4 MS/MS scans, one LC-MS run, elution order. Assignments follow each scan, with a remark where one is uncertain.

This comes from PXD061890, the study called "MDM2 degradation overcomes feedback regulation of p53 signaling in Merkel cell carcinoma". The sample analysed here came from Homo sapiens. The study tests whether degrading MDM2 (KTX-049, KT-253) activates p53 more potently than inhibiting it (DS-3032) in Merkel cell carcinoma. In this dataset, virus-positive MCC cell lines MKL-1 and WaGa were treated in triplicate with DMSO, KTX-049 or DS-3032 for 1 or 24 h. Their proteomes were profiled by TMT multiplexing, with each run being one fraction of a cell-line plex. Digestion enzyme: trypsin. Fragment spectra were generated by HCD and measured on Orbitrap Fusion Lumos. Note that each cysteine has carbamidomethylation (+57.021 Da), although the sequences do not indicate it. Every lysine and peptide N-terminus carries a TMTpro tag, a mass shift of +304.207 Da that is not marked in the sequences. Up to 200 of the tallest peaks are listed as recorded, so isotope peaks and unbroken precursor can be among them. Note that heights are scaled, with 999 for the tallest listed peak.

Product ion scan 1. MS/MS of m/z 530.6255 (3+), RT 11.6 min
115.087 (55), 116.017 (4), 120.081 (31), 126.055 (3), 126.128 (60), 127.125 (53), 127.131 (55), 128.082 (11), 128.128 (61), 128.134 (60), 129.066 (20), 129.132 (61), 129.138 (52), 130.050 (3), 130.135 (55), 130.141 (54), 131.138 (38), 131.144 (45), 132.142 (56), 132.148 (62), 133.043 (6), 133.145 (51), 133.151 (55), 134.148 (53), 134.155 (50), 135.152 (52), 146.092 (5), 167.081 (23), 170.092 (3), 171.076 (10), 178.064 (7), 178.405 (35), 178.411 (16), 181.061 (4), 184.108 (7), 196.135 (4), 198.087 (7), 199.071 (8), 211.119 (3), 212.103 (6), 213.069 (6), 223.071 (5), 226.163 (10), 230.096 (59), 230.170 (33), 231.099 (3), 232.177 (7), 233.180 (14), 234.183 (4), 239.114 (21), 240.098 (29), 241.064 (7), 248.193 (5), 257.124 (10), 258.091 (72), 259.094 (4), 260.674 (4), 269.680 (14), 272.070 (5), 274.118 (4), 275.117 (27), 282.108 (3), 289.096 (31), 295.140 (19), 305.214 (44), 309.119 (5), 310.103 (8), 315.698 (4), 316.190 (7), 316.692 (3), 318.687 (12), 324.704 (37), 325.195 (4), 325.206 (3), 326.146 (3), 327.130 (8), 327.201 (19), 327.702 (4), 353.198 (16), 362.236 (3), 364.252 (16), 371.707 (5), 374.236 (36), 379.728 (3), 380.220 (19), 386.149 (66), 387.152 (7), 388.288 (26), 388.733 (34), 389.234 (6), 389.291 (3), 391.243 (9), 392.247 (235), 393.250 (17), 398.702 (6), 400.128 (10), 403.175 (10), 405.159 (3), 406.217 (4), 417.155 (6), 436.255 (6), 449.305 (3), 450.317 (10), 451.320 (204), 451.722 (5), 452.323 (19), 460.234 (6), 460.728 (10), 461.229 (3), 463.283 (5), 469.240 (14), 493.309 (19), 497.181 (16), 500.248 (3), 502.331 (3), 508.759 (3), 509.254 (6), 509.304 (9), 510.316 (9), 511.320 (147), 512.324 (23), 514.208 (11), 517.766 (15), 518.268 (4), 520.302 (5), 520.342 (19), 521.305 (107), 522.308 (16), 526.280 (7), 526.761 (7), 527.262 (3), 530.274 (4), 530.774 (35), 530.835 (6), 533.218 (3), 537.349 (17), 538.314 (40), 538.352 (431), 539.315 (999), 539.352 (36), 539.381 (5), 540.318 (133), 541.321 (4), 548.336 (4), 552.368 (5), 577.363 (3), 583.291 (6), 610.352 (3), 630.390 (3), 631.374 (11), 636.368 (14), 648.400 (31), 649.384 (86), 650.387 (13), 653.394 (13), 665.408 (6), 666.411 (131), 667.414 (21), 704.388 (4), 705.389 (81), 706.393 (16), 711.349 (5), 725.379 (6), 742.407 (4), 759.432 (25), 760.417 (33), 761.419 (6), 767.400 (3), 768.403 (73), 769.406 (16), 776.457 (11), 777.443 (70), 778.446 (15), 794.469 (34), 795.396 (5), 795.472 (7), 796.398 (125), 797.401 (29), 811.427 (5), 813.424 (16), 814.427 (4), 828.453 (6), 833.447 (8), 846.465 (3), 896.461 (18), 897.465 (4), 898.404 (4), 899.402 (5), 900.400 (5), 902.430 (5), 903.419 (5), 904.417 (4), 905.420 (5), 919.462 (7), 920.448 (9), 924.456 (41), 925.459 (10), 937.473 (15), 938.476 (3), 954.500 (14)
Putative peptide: SFPCQQSK
Confidence in the match: near certain, 99%
Precursor error: +1.1 ppm
From protein: Hexokinase-1 (HK1, P19367)
Taxon: Homo sapiens
Measured neutral mass: 1588.855 Da
Assigned peaks: 120.08 immonium F, 126.13 reporter, 127.13 reporter, 127.13 reporter, 128.13 reporter, 128.13 reporter, 129.13 reporter, 129.14 reporter, 130.14 reporter, 130.14 reporter, 131.14 reporter, 131.14 reporter, 132.14 reporter, 132.15 reporter, 133.04 immonium C(cam), 133.15 reporter, 133.15 reporter, 134.15 reporter, 134.16 reporter, 135.15 reporter, 226.16 y1++, 230.10 PC-CO internal, 231.10 PC-CO internal 13C, 257.12 QQ internal, 258.09 PC internal, 259.09 PC internal 13C, 260.67 y2-H2O++, 269.68 y2++, 289.10 CQ internal, 305.21 whole tag, 324.70 y3-H2O++, 325.20 y3-NH3++, 325.21 y3-H2O++ 13C, 364.25 a1+, 386.15 PCQ internal, 387.15 PCQ internal 13C, 388.73 y4-H2O++, 389.23 y4-H2O++ 13C, 392.25 b1+, 393.25 b1+ 13C, 405.16 FPC internal, 417.16 CQQ internal, 451.32 y1+, 452.32 y1+ 13C, 469.24 y5-NH3++, 511.32 a2+, 512.32 a2+ 13C, 514.21 PCQQ internal, 517.77 y6-NH3++, 518.27 y6-NH3++ 13C, 520.34 y2-H2O+, 521.31 b2-H2O+, 522.31 b2-H2O+ 13C, 526.28 y6++, 533.22 FPCQ internal, 538.35 y2+, 539.32 b2+, 539.35 y2+ 13C, 540.32 b2+ 13C, 541.32 b2+ 13C2, 636.37 b3+, 648.40 y3-H2O+, 649.38 y3-NH3+, 650.39 y3-NH3+ 13C, 666.41 y3+, 667.41 y3+ 13C, 768.40 a4+, 769.41 a4+ 13C, 776.46 y4-H2O+, 777.44 y4-NH3+, 778.45 y4-NH3+ 13C, 794.47 y4+, 795.47 y4+ 13C, 796.40 b4+, 797.40 b4+ 13C, 896.46 a5+, 897.47 a5+ 13C, 924.46 b5+, 925.46 b5+ 13C, 937.47 y5-NH3+, 938.48 y5-NH3+ 13C, 954.50 y5+

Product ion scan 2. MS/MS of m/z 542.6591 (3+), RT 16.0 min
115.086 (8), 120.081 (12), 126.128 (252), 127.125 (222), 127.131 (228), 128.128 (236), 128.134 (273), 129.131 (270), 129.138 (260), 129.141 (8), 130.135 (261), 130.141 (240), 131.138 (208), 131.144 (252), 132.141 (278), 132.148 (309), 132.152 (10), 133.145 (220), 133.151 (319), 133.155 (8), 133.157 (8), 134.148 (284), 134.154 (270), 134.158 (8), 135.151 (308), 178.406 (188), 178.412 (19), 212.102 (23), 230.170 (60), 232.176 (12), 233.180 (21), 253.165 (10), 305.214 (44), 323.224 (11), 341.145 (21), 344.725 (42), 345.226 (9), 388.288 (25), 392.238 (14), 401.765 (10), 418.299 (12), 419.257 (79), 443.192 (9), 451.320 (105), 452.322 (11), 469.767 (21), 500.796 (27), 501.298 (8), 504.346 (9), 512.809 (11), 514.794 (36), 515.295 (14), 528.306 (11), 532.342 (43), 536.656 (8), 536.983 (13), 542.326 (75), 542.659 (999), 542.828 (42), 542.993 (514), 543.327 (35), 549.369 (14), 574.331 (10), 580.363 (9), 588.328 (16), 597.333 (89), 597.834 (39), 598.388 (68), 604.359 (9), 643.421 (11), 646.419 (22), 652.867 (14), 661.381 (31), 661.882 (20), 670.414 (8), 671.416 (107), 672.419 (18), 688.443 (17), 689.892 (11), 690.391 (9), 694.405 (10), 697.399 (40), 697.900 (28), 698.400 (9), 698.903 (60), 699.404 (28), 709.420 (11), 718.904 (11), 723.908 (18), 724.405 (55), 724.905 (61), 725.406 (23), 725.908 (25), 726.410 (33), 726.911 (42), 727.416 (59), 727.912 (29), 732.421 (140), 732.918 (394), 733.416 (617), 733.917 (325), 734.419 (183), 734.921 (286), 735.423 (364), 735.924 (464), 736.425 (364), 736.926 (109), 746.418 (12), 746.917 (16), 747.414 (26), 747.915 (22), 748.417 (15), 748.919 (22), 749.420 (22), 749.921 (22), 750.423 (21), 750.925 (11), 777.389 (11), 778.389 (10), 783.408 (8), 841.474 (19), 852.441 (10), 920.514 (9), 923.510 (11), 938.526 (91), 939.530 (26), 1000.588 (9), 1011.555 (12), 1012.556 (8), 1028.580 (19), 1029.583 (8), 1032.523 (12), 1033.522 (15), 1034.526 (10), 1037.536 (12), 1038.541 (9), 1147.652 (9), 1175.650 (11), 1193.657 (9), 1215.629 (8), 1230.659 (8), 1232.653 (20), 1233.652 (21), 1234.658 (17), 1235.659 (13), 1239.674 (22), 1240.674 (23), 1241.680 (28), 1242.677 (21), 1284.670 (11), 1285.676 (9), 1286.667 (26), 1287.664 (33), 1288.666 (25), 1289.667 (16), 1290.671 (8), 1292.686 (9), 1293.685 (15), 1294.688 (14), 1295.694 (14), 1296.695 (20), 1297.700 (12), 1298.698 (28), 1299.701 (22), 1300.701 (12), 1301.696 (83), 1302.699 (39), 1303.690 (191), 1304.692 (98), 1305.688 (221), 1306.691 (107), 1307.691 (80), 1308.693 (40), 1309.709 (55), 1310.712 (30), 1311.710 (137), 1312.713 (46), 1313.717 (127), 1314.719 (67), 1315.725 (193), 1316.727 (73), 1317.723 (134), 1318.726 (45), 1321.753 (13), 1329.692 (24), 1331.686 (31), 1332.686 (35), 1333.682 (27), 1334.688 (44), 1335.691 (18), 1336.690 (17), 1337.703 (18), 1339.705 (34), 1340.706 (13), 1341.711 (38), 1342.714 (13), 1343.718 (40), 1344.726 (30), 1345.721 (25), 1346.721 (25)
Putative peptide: NLRPNEFK
Confidence in the match: very likely, 90%
Precursor error: +0.5 ppm
From protein: ATP synthase mitochondrial F1 complex assembly factor 1 (ATPAF1, Q5TC12)
Taxon: Homo sapiens
Measured neutral mass: 1624.955 Da
Assigned peaks: 120.08 immonium F, 126.13 reporter, 127.13 reporter, 127.13 reporter, 128.13 reporter, 128.13 reporter, 129.13 reporter, 129.14 reporter, 129.14 reporter, 130.14 reporter, 130.14 reporter, 131.14 reporter, 131.14 reporter, 132.14 reporter, 132.15 reporter, 132.15 reporter, 133.15 reporter, 133.15 reporter, 133.16 reporter, 133.16 reporter, 134.15 reporter, 134.15 reporter, 134.16 reporter, 135.15 reporter, 305.21 whole tag, 344.73 b3++, 345.23 b3++ 13C, 419.26 b1+, 451.32 y1+, 452.32 y1+ 13C, 469.77 y5++, 504.35 a2+, 514.79 b6++, 515.30 b6++ 13C, 532.34 b2+, 536.66 precursor-H2O+++, 536.98 precursor-NH3+++, 542.66 precursor+++, 542.99 precursor+++ 13C, 543.33 precursor+++ 13C2, 588.33 b7++, 598.39 y2+, 604.36 y7++, 671.42 b3-NH3+, 672.42 b3-NH3+ 13C, 688.44 b3+, 709.42 y3-H2O+, 841.47 y4+, 920.51 y5-H2O+, 938.53 y5+, 939.53 y5+ 13C, 1000.59 a6+, 1011.56 b6-NH3+, 1012.56 b6-NH3+ 13C, 1028.58 b6+, 1029.58 b6+ 13C, 1147.65 a7+, 1175.65 b7+

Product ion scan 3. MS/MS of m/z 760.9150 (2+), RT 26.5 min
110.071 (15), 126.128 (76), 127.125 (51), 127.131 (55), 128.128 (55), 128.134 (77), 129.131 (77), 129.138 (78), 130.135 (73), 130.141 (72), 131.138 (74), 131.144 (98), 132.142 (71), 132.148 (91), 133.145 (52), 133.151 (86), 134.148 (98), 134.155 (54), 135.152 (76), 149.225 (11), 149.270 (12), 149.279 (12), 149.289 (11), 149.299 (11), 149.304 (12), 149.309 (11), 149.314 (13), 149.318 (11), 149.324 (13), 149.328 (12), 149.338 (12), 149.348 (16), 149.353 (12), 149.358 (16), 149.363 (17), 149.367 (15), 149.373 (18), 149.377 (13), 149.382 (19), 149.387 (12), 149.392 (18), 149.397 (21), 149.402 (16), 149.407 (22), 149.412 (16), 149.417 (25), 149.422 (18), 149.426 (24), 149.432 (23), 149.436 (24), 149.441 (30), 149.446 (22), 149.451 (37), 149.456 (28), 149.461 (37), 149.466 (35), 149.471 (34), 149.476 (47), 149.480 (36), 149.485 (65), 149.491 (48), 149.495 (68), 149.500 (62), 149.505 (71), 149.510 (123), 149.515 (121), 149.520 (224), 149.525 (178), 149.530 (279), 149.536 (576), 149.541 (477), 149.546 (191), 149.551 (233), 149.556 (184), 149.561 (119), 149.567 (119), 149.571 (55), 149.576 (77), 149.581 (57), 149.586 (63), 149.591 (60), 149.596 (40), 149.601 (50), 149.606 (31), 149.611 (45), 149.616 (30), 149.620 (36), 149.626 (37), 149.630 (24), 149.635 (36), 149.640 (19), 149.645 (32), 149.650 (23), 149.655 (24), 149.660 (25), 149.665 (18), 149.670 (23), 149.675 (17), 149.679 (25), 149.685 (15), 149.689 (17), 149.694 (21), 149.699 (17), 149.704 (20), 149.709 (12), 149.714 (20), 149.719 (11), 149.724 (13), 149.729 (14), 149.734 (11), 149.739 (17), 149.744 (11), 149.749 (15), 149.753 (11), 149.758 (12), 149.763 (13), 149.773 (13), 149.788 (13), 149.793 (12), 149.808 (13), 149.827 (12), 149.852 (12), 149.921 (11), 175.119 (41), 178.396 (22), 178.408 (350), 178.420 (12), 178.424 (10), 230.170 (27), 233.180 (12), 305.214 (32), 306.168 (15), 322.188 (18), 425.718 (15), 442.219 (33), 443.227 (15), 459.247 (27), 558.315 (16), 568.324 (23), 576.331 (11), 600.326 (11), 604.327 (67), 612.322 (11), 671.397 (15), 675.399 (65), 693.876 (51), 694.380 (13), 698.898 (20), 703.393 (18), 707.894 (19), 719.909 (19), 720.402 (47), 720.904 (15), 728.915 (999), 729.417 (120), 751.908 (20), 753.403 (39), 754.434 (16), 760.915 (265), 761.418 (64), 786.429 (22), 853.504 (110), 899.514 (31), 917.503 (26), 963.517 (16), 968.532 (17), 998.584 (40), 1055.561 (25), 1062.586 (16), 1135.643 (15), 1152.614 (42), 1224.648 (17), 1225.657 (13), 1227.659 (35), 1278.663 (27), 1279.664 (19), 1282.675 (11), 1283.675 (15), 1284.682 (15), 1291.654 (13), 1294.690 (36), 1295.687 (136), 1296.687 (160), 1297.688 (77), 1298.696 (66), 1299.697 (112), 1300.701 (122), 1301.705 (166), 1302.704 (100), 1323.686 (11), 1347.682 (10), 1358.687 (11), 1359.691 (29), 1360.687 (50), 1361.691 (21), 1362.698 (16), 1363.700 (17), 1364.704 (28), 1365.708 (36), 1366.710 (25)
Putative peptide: PSDVM[Oxidation]LVHFR
Confidence in the match: toss-up, 40%
Not ruled out: none of these - toss-up, 60%
Measured neutral mass: 1519.815 Da
Assigned peaks: 110.07 immonium H, 126.13 reporter, 127.13 reporter, 127.13 reporter, 128.13 reporter, 128.13 reporter, 129.13 reporter, 129.14 reporter, 130.14 reporter, 130.14 reporter, 131.14 reporter, 131.14 reporter, 132.14 reporter, 132.15 reporter, 133.15 reporter, 133.15 reporter, 134.15 reporter, 134.16 reporter, 135.15 reporter, 175.12 y1+, 305.21 whole tag, 322.19 y2+, 442.22 y3-NH3+, 443.23 y3-NH3+ 13C, 459.25 y3+, 558.32 y4+, 576.33 a3+, 600.33 b8++, 604.33 b3+, 671.40 y5+, 675.40 a4+, 703.39 b4+, 728.92 precursor-CH4SO++, 729.42 precursor-CH4SO++ 13C, 751.91 precursor-H2O++, 754.43 y6-CH4SO+, 760.92 precursor++, 761.42 precursor++ 13C, 786.43 b5-CH4SO+, 853.50 y7-CH4SO+, 899.51 b6-CH4SO+, 917.50 y7+, 963.52 b6+, 968.53 y8-CH4SO+, 998.58 b7-CH4SO+, 1055.56 y9-CH4SO+, 1062.59 b7+, 1135.64 b8-CH4SO+

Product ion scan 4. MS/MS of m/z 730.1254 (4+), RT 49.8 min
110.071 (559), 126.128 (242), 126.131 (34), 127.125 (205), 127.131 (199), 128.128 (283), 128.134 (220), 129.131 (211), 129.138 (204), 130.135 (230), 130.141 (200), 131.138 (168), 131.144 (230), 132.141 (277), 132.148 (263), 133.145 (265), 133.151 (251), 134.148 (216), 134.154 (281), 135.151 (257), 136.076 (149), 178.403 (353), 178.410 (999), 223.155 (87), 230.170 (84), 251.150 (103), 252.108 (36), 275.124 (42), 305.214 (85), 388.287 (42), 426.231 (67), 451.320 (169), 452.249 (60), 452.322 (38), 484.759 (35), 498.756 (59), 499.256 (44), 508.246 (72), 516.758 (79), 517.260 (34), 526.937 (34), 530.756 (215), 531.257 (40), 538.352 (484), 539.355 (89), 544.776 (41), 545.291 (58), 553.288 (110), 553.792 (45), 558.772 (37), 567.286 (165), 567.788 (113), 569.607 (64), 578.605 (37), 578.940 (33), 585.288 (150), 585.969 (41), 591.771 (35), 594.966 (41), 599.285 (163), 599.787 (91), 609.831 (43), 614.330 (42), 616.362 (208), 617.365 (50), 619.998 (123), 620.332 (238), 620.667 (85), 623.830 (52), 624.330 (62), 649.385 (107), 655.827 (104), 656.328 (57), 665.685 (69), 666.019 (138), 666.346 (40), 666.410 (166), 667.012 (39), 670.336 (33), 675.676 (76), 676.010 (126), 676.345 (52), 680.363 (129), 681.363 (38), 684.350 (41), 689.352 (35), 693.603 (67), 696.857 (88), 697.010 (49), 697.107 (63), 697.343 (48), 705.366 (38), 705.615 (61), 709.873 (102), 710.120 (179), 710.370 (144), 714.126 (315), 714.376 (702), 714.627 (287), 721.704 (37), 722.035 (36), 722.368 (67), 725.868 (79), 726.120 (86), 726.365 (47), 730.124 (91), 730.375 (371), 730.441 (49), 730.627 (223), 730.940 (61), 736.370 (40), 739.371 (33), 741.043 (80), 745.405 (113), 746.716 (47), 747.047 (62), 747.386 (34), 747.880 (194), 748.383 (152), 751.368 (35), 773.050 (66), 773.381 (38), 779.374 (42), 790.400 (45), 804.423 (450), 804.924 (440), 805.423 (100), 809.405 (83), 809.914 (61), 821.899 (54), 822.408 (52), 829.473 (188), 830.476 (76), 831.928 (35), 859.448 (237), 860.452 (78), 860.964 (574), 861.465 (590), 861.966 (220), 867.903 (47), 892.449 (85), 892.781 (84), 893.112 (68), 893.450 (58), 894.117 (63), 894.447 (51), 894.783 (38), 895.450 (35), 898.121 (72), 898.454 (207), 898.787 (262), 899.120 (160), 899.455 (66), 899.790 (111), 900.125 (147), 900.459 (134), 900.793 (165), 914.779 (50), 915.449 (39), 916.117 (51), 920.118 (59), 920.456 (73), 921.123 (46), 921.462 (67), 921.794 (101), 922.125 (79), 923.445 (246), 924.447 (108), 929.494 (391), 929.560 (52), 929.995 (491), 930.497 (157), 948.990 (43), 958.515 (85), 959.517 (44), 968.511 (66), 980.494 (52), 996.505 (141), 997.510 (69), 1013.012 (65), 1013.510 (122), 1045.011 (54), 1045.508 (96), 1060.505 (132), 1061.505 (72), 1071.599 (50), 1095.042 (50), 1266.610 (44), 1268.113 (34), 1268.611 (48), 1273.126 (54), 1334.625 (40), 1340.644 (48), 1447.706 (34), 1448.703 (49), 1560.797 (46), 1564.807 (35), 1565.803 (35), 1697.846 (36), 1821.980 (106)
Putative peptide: no reliable match
Measured neutral mass: 2916.472 Da